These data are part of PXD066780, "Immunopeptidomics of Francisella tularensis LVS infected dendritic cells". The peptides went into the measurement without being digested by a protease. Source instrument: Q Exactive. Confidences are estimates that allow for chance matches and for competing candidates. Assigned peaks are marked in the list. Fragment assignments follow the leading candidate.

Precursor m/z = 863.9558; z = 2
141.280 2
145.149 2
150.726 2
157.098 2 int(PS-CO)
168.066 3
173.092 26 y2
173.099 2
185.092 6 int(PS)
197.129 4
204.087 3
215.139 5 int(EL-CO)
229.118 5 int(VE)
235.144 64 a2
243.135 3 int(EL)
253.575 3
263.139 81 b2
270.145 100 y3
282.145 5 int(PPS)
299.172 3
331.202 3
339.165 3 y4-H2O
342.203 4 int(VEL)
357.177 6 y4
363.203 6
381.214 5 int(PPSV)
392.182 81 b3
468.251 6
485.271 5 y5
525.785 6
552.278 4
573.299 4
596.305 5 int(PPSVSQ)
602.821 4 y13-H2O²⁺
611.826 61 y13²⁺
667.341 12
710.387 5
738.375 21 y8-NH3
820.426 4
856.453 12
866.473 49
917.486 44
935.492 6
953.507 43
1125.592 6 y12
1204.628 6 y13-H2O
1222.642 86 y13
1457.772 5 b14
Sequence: YVELPPSVSQAAKSPPG - 99%
Calculated mass: 1725.8938 Da; Precursor mass error: +1.9 ppm; Intensity explained: 72%; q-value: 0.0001; Protein's organism: Mus musculus; Residues whose order the peaks leave open: Y1-V2, P6-A12, P16-G17